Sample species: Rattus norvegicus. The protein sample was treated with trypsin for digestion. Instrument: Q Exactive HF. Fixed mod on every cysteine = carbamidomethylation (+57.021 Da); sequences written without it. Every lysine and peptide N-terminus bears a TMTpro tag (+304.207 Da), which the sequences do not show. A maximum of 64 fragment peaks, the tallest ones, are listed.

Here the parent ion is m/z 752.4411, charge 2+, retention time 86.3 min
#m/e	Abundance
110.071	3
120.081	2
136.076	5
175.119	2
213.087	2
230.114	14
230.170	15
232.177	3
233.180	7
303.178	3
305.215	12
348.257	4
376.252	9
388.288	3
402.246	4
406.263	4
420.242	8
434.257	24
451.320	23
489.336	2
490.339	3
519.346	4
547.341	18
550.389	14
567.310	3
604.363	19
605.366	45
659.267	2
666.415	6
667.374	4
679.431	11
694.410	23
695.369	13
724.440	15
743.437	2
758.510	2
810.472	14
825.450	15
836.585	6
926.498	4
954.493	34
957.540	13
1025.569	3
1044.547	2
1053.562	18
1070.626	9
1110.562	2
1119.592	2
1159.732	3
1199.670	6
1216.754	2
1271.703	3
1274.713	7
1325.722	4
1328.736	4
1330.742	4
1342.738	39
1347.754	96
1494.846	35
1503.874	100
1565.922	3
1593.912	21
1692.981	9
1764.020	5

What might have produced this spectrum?
ELFMEVK
How sure: near certain, 99%

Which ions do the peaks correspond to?
1503.874 -> p | 954.493 -> b5 | 434.257 -> b1 | 694.410 -> b3 | 451.320 -> y1 | 1053.562 -> b6 | 547.341 -> b2 | 825.450 -> b4 | 810.472 -> y4 | 550.389 -> y2 | 957.540 -> y5 | 305.215 -> cleaved tag | 679.431 -> y3 | 1070.626 -> y6 | 666.415 -> a3 | 406.263 -> a1 | 926.498 -> a5 | 519.346 -> a2 | 1025.569 -> a6 | 120.081 -> F immonium | 743.437 -> p-H2O^2+

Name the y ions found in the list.
y1, y2, y3, y4, y5 and y6.

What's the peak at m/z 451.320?
m/z 451.320 is due to y1, that is, the last residue (K), charge 1+.

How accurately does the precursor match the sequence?
The calculated m/z comes out at 752.4405, for an error of +0.8 ppm.

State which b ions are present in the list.
b1, b2, b3, b4, b5 and b6.